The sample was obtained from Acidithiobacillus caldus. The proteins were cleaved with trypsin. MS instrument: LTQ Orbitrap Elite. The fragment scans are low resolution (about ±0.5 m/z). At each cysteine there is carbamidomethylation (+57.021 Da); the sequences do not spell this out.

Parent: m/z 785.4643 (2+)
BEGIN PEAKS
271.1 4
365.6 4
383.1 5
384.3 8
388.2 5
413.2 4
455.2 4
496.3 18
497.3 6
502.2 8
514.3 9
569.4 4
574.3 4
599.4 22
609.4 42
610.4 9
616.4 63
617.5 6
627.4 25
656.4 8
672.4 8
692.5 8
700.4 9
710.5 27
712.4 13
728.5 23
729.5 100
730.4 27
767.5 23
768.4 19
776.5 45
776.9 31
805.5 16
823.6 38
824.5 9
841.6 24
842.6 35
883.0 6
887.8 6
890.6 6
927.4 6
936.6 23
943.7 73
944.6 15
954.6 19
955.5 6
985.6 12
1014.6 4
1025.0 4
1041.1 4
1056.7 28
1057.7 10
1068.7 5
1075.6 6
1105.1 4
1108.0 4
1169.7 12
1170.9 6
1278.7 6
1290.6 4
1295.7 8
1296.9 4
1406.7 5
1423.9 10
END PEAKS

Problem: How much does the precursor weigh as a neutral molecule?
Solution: The value is 1568.914 Da, the product of (m/z − 1.00728) and 2.

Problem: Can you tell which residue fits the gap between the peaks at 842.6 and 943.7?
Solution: Measured gap 101.1 versus residue mass 101.0: a match to threonine (T).

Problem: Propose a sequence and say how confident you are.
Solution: TLGELITILNNLQK, very high

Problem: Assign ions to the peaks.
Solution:
383.1	b4-H2O
384.3	b4-NH3
388.2	y3
496.3	b5-H2O
502.2	y4
514.3	b5
599.4	y5-NH3 or a6
609.4	b6-H2O
610.4	b6-H2O M+1
616.4	y5
617.5	y5 M+1
627.4	b6
700.4	a7
710.5	b7-H2O
712.4	y6-NH3
728.5	b7
729.5	y6
730.4	y6 M+1
776.5	parent-H2O++
823.6	b8-H2O
824.5	b8-H2O M+1
841.6	b8
842.6	y7
936.6	b9-H2O
943.7	y8
944.6	y8 M+1
954.6	b9
955.5	b9 M+1
1056.7	y9
1057.7	y9 M+1
1068.7	b10
1169.7	y10
1170.9	y10 M+1
1278.7	b12-NH3
1295.7	b12
1296.9	b12 M+1
1406.7	b13-NH3
1423.9	b13

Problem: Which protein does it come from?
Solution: Uncharacterized protein (BAE27_08040, A0A1E7YMT1), residues 104 to 117.